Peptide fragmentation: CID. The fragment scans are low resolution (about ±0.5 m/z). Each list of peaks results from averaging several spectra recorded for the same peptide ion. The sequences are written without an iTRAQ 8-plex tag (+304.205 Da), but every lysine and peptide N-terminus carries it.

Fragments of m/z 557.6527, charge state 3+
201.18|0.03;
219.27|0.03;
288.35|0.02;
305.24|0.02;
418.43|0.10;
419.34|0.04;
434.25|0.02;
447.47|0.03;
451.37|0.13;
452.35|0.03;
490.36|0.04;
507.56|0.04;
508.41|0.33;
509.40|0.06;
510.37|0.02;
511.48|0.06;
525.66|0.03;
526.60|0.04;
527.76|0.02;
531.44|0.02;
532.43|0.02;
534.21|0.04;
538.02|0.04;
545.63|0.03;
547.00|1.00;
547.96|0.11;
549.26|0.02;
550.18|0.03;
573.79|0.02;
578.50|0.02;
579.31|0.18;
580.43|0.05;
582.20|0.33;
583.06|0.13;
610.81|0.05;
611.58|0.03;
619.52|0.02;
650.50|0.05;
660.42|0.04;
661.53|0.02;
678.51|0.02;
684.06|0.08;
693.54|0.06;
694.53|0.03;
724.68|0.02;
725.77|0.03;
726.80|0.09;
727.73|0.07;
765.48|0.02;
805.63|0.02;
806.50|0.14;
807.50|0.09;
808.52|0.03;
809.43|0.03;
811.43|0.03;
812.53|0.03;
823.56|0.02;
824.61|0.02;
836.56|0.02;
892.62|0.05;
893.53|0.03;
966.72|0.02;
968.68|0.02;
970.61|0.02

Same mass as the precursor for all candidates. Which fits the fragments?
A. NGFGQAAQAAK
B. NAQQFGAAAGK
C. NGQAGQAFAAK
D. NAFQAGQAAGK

The peptide is NAFQAGQAAGK (D). Matched b and y ions: 3 for A, 8 for B, 4 for C and 10 for D.

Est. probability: 0.99
Assignments:
y6^2 418.43
y1 451.37
y1 isotope 452.35
y2 508.41
y2 isotope 509.40
b8^2 547.00
y3 579.31
y3 isotope 580.43
b9^2 582.20
y4 650.50
b4 765.48
b5 836.56